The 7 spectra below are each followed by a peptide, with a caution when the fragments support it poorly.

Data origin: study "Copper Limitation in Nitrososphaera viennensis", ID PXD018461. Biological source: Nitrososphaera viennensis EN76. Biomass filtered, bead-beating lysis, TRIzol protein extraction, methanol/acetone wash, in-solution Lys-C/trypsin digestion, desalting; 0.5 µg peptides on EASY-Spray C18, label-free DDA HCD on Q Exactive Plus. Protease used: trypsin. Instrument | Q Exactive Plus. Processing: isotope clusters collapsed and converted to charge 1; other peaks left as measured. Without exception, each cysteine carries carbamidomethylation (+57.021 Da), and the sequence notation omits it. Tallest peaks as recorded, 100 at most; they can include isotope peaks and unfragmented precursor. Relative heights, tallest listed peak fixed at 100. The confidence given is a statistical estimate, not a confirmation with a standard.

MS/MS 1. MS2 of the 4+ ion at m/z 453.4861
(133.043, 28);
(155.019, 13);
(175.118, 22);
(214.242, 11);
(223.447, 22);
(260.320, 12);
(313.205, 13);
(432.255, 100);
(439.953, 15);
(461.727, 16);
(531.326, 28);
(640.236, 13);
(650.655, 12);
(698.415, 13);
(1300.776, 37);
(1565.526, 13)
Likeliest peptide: SSHKPGNDVVCVVSAVR
Conf.: good, 90%
Species: Nitrososphaera viennensis
Peak labels:
y1 175.118
y4 432.255
y5 531.326
b9++ 461.727
Imm-C(cam) 133.043

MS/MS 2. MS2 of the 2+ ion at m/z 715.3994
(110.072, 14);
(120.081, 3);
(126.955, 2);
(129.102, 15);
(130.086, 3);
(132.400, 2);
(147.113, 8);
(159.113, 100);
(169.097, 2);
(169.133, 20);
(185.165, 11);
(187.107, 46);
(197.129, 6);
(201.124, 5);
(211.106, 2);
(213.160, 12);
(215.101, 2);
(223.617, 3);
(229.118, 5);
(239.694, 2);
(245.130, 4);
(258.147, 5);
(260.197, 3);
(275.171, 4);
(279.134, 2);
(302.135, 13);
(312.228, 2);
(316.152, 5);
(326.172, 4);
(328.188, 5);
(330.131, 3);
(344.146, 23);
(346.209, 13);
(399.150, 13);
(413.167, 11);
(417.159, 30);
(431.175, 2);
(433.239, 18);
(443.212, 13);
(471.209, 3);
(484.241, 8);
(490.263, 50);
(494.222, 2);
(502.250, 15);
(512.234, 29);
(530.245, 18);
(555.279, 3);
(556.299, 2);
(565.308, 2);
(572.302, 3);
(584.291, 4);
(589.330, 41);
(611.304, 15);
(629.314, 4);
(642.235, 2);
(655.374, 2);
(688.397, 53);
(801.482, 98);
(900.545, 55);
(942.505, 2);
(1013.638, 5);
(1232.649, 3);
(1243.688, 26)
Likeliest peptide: SVDDLVIVVGSAQK
Conf.: firm, 99%
Species: Nitrososphaera viennensis
Peak labels:
y1 147.113
y2 275.171
y3 346.209
y4 433.239
y5 490.263
y6 589.330
y7 688.397
y8 801.482
y9 900.545
y10 1013.638
y12 1243.688
b2 187.107
b3 302.135
b4 417.159
b5 530.245
b6 629.314
y1-H2O 129.102
y1-NH3 130.086
y2-NH3 258.147
y6-NH3 572.302
b2-H2O 169.097
b4-H2O 399.150
b5-H2O 512.234
b6-H2O 611.304
a2 159.113
a5 502.250
LV-CO internal 185.165
DL-CO internal 201.124
LV internal 213.160
VD internal 215.101
DL internal 229.118
VIV internal 312.228
DLV internal 328.188
VDD internal 330.131
DDL internal 344.146
VDDL internal 443.212

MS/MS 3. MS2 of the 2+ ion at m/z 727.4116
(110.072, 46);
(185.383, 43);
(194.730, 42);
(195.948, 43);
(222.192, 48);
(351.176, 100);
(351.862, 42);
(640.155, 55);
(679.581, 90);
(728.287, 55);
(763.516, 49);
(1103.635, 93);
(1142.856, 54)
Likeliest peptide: NVHPTVVVEGFKK
Conf.: tentative, 60%
Peak labels:
y10 1103.635
b3 351.176
Imm-H 110.072

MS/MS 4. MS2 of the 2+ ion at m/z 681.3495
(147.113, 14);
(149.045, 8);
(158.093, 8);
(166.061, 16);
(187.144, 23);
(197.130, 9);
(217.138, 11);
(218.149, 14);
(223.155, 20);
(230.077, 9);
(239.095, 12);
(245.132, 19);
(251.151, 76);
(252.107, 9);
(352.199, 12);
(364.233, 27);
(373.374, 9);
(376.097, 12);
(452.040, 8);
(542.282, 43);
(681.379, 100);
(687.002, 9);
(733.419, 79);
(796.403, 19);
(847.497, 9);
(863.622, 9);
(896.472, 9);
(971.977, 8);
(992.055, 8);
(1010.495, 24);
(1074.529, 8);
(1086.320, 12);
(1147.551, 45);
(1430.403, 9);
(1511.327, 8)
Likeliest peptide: TLHGM[+15.9949]LQEAFAK
Conf.: good, 90%
Species: Nitrososphaera viennensis
Peak labels:
y1 147.113
y2 218.149
y9 1010.495
y10 1147.551
b3 352.199
b2-H2O 197.130
a2 187.144

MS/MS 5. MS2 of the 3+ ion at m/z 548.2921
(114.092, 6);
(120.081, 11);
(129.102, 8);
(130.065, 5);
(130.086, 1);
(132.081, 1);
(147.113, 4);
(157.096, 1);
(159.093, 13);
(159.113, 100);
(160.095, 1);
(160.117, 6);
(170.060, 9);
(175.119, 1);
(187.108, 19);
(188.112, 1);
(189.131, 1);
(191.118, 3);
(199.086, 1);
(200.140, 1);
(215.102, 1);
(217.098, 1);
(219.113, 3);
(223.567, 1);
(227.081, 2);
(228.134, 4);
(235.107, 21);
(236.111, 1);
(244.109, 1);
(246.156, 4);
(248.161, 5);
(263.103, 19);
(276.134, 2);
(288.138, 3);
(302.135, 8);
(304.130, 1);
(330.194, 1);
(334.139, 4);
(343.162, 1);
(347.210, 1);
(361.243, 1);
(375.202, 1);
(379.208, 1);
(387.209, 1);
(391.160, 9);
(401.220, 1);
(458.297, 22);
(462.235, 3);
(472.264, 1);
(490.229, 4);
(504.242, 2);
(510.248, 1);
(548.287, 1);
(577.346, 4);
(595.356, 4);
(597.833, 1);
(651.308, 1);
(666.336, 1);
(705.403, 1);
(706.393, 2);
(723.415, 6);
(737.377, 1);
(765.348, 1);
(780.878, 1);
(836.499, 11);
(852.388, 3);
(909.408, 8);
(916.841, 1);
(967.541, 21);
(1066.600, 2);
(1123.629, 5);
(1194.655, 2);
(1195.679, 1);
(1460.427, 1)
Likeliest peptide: SVDFAGVMLQHPLTK
Conf.: firm, 99%
Species: Nitrososphaera viennensis
Peak labels:
y1 147.113
y2 248.161
y3 361.243
y4 458.297
y5 595.356
y6 723.415
y7 836.499
y8 967.541
y9 1066.600
y10 1123.629
y11++ 597.833
b2 187.108
b3 302.135
y1-H2O 129.102
y1-NH3 130.086
y5-H2O 577.346
y6-H2O 705.403
y6-NH3 706.393
a2 159.113
GV internal 157.096
FA-CO internal 191.118
VD internal 215.102
FA internal 219.113
AGV internal 228.134
DF-CO internal 235.107
DF internal 263.103
FAG internal 276.134
GVM internal 288.138
DFA internal 334.139
FAGV internal 375.202
LQH internal 379.208
DFAG internal 391.160
GVML internal 401.220
MLQH internal 510.248
Imm-F 120.081
a2 iso1 160.117
b2 iso1 188.112
DF-CO internal iso1 236.111

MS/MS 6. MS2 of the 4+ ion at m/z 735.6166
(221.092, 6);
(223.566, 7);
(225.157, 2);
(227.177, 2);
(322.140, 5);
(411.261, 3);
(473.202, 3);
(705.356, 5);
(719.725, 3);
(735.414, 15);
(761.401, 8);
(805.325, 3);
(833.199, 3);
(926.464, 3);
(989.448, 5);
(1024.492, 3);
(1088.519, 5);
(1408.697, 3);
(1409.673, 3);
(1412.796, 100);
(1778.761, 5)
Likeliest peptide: GYTMSHQIAVDVTKFGDGGTIEKDLEK
Conf.: good, 90%
Species: Nitrososphaera viennensis
Peak labels:
y6 761.401
y13 1408.697
y17++ 926.464
b2 221.092
b3 322.140
b7 805.325
b9 989.448
b10 1088.519
b20-H2O++ 1024.492

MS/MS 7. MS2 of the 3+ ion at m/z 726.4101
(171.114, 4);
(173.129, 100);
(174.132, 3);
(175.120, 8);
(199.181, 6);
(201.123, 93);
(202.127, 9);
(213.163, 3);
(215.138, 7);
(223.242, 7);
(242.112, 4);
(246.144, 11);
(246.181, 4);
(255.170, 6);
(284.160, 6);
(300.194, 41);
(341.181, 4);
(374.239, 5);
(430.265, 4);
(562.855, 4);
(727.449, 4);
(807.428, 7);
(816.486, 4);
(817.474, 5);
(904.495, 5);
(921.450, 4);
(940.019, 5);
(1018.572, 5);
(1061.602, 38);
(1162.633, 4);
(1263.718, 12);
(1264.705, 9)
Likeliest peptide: SLVASTLEITTPSRYALKVQ
Conf.: good, 90%
Species: Nitrososphaera viennensis
Peak labels:
y2 246.144
y3 374.239
y9 1061.602
y10 1162.633
y11 1263.718
b2 201.123
b3 300.194
a2 173.129
VA internal 171.114
TL internal 215.138
a2 iso1 174.132
b2 iso1 202.127